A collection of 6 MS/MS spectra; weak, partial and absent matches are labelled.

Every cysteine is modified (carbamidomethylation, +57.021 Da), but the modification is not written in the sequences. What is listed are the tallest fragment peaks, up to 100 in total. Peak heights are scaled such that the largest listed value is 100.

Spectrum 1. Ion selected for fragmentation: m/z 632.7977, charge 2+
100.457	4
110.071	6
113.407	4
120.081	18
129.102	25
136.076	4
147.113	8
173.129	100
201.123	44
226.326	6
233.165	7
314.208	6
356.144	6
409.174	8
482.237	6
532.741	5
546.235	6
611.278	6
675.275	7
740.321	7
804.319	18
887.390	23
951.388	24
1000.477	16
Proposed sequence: SIIFEEHM[+15.9949]DK
Posterior probability: 99%
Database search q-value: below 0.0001
Taxon: Mus musculus
Precursor neutral mass: 1263.581 Da
Explained peaks: 173.129 = a2, 201.123 = b2, 129.102 = y1-H2O, 951.388 = y7, 887.390 = y7-CH4SO, 120.081 = imm. F, 804.319 = y6, 1000.477 = y8-CH4SO, 147.113 = y1, 409.174 = y3, 675.275 = y5, 740.321 = y6-CH4SO, 110.071 = imm. H, 611.278 = y5-CH4SO, 546.235 = y4, 314.208 = b3, 482.237 = y4-CH4SO, 532.741 = y8²⁺

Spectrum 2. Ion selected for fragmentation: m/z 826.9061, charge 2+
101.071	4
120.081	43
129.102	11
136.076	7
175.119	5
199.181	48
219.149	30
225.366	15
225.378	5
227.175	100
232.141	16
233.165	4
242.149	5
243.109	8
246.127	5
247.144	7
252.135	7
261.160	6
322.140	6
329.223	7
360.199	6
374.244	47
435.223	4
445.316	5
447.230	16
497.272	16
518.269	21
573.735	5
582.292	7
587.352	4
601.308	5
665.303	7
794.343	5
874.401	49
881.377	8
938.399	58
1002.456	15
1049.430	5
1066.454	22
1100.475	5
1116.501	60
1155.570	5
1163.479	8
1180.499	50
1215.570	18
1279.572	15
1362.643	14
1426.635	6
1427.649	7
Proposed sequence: ILFVNQGSEM[+15.9949]ASQGR
Posterior probability: 99%
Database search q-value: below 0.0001
Taxon: Mus musculus
Precursor neutral mass: 1651.798 Da
Explained peaks: 227.175 = b2, 1116.501 = y11-CH4SO, 938.399 = y9, 1180.499 = y11, 874.401 = y9-CH4SO, 199.181 = a2, 374.244 = b3, 120.081 = imm. F, 219.149 = internal-FV-CO, 1066.454 = y10, 518.269 = y5, 1215.570 = y12-CH4SO, 447.230 = y4, 232.141 = y2, 1002.456 = y10-CH4SO, 1279.572 = y12, 1362.643 = y13-CH4SO, 881.377 = y8, 1163.479 = y11-NH3, 243.109 = internal-NQ, 247.144 = internal-FV, 1427.649 = y13 iso1, 665.303 = y6, 1426.635 = y13, 261.160 = internal-LF, 360.199 = y3, 601.308 = y6-CH4SO, 175.119 = y1, 1049.430 = y10-NH3, 794.343 = y7, 233.165 = internal-LF-CO, 101.071 = imm. Q, 587.352 = b5

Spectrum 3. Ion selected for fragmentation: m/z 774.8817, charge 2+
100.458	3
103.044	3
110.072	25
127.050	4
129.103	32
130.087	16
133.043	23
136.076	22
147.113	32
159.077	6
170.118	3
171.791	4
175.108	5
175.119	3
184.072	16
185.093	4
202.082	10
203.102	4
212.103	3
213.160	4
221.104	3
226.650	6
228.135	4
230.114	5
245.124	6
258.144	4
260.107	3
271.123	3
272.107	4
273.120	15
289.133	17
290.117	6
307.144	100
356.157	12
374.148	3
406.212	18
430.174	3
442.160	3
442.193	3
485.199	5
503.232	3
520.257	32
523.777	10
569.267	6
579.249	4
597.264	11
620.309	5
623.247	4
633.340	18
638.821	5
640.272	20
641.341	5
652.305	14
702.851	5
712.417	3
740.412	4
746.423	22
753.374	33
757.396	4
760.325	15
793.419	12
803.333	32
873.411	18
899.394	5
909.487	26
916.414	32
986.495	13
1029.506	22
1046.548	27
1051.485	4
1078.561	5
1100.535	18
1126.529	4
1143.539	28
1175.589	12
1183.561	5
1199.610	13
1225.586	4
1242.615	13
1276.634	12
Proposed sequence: AGETM[+15.9949]EPALRAVCK
Posterior probability: 50%
Alternative assignments: something else, probability 50%
Precursor neutral mass: 1547.749 Da
Explained peaks: 307.144 = y2, 129.103 = y1-H2O, 147.113 = y1, 803.333 = b8, 916.414 = b9, 1143.539 = b11, 133.043 = imm. C(cam), 746.423 = y6, 633.340 = y5, 406.212 = y3, 289.133 = y2-H2O, 130.087 = y1-NH3, 1242.615 = b12, 290.117 = y2-NH3, 230.114 = a3, 1126.529 = b11-NH3, 1225.586 = b12-NH3, 442.193 = b5-CH4SO

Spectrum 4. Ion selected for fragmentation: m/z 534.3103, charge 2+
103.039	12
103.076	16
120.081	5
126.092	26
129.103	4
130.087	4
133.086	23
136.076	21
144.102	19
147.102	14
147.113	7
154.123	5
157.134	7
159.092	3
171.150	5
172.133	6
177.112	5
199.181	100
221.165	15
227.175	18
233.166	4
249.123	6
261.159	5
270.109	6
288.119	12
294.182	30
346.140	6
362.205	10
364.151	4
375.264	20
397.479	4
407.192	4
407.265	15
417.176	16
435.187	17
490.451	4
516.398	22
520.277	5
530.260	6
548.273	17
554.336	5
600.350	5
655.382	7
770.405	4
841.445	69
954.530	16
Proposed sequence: IIADTFLFK
Posterior probability: 99%
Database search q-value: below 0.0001
Taxon: Mus musculus
Precursor neutral mass: 1066.606 Da
Explained peaks: 199.181 = a2, 841.445 = y7, 294.182 = y2, 227.175 = b2, 435.187 = internal-ADTF, 954.530 = y8, 407.265 = y3, 288.119 = internal-ADT, 362.205 = internal-TFL, 655.382 = y5, 147.113 = y1, 249.123 = internal-TF, 270.109 = internal-ADT-H2O, 346.140 = internal-DTF-H2O, 554.336 = y4, 120.081 = imm. F, 261.159 = internal-FL, 130.087 = y1-NH3, 364.151 = internal-DTF, 770.405 = y6, 129.103 = y1-H2O, 233.166 = internal-FL-CO

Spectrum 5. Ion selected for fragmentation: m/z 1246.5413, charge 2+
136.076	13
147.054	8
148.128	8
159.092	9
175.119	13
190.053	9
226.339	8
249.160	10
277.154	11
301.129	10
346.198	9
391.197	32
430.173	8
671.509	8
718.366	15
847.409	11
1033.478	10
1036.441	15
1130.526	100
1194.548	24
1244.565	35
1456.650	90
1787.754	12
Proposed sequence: YLNWESDQPDNPGEENCGVIR
Posterior probability: 90%
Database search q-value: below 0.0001
Taxon: Mus musculus
Precursor neutral mass: 2491.068 Da
Explained peaks: 1130.526 = y10, 1456.650 = y13, 1244.565 = y11, 391.197 = b3, 1036.441 = b8, 718.366 = y6, 136.076 = imm. Y, 175.119 = y1, 277.154 = b2, 847.409 = y7, 301.129 = internal-NW, 1033.478 = y9, 249.160 = a2, 159.092 = imm. W, 430.173 = internal-NWE

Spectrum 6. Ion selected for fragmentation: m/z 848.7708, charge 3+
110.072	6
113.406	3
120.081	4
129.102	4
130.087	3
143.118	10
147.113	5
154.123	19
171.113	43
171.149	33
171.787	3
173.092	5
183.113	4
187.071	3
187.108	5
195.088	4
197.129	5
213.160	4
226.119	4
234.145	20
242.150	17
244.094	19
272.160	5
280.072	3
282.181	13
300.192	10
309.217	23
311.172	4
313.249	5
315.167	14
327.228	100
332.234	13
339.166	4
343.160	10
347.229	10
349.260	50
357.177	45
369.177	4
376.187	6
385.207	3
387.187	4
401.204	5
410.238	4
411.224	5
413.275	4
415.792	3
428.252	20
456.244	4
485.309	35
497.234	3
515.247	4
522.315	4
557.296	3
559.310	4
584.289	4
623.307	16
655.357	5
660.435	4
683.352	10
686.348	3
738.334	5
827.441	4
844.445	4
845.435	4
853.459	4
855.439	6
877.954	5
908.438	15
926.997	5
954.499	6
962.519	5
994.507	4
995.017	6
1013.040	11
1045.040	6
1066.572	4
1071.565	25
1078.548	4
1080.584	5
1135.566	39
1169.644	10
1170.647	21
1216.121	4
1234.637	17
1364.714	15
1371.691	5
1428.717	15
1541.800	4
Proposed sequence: LGADVTAVEFLGHVGGIGIDM[+15.9949]EISK
Posterior probability: 99%
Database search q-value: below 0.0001
Taxon: Mus musculus
Precursor neutral mass: 2543.291 Da
Explained peaks: 357.177 = b4, 171.113 = b2, 1135.566 = y11, 1071.565 = y11-CH4SO, 428.252 = a5, 234.145 = y2, 244.094 = internal-GAD, 1234.637 = y12, 242.150 = b3, 623.307 = y5, 1364.714 = y14-CH4SO, 1428.717 = y14, 908.438 = y8, 1013.040 = y20-CH4SO²⁺, 347.229 = y3, 143.118 = a2, 343.160 = internal-GADV, 376.187 = internal-VEF, 1045.040 = y20²⁺, 995.017 = y19²⁺ iso1, 110.072 = imm. H, 738.334 = y6, 147.113 = y1, 272.160 = internal-VTA, 1371.691 = y13, 962.519 = y19-CH4SO²⁺, 401.204 = internal-TAVE, 1078.548 = y10, 994.507 = y19²⁺, 827.441 = p-CH4SO³⁺, 844.445 = y8-CH4SO, 120.081 = imm. F, 1541.800 = y15, 456.244 = b5, 559.310 = y5-CH4SO, 339.166 = b4-H2O, 129.102 = y1-H2O, 1216.121 = y24²⁺, 387.187 = internal-ADVT, 557.296 = b6, 686.348 = y13²⁺, 130.087 = y1-NH3

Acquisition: The sample originates from Mus musculus. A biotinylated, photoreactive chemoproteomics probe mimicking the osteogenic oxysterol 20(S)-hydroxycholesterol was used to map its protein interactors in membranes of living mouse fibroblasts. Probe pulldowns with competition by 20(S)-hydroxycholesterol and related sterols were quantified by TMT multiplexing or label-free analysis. Biotinylated probe pulldowns from NIH3T3 cell lysates; on-bead reduction, alkylation and trypsin digestion; C18 stage-tip desalting; TMT6/TMT10 labelling or label-free; Orbitrap Eclipse with real-time search and Q Exactive HF. The sample: strain: NIH3T3; material: cell lysate; extract: biotinylated 20(S)-hydroxycholesterol probe pulldown. Protease used: trypsin. Fragmentation was done with HCD.